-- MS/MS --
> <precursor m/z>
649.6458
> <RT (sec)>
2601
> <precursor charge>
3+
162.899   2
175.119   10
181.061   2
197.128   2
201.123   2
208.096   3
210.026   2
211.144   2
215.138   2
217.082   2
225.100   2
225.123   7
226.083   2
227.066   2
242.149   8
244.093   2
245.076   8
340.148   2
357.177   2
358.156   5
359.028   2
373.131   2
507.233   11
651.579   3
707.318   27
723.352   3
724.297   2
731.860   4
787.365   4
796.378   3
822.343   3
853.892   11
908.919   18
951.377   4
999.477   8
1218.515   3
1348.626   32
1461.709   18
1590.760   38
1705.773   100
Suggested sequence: LQDEIIQREDAESNMR [near certain]
Elemental formula: C78H131N25O31S
Calculated monoisotopic mass: 1945.9164 Da
Mass error: -0.4 ppm
Matched intensity: 83%
Cleavages seen: 9 of 15
Observed mass: 1945.916 Da
Ion assignments:
175.119 → y1
507.233 → y4
707.318 → y6
822.343 → y7
951.377 → y8
1348.626 → y11
1461.709 → y12
1590.760 → y13
1705.773 → y14
242.149 → b2
357.177 → b3
1218.515 → y10-NH3
787.365 → y13-NH3²⁺
908.919 → y15-NH3²⁺
225.123 → b2-NH3
340.148 → b3-NH3
217.082 → ES internal
227.066 → DE-H2O internal
244.093 → QD internal
245.076 → DE internal

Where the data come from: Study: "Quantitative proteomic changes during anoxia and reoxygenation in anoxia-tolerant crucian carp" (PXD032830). The study asks how the proteome of the anoxia-tolerant crucian carp responds to anoxia and reoxygenation. Brain, heart and liver from fish kept in normoxia, five days of anoxia, or five days of anoxia plus one day of reoxygenation (six fish per group) were analysed by label-free proteomics. Tissue lysis, acetone precipitation, reduction and alkylation, trypsin digestion, ZipTip C18 cleanup; nano-LC on a 50 cm PepMap C18 column with a Q Exactive, data-dependent top-10 HCD, label-free quantification. Sample conditions: organism: Carassius carassius. The peptides come from proteins digested with trypsin. Instrument = Q Exactive.